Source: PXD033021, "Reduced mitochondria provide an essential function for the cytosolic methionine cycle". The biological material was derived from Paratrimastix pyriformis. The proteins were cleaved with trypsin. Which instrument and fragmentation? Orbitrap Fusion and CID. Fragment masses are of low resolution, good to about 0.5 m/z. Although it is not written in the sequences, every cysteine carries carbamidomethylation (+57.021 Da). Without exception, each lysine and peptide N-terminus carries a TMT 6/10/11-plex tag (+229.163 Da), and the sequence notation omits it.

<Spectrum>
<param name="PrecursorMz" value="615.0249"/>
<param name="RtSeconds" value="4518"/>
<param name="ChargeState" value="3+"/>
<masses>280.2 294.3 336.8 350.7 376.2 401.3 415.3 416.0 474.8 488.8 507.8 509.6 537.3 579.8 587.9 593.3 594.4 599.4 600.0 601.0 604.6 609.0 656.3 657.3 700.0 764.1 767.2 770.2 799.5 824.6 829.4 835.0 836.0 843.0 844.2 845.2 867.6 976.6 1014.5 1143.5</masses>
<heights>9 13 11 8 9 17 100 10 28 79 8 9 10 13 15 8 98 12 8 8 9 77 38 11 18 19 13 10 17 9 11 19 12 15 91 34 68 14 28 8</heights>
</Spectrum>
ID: KIEFPNPNQAAR (confidence 99%)
Modified residues: only the fixed ones
Molecular formula: C77[13C]8H137N21[15N]2O22
Precursor error: +0.6 ppm
Matched intensity: 67%
Cleavages seen: 11 of 11
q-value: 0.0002
Protein: 26S proteasome regulatory subunit 8 (PAPYR_6865, A0ABQ8UED2)
Position in protein: 295-306
Protein's organism: Paratrimastix pyriformis
Measured neutral mass: 1842.053 Da
Order taken from the database: none
Annotated peaks:
ion	m/z
y5++	280.2
b1++	294.3
b2++	350.7
b3++	415.3
b4++	488.8
y9++	507.8
b5++	537.3
b6++	594.4
precursor-H2O+++	609.0
y6	656.3
y6 isotope	657.3
b8++	700.0
b9++	764.1
y7	770.2
b10++	799.5
b3	829.4
b11++	835.0
y8	867.6
b4	976.6
y9	1014.5
y10	1143.5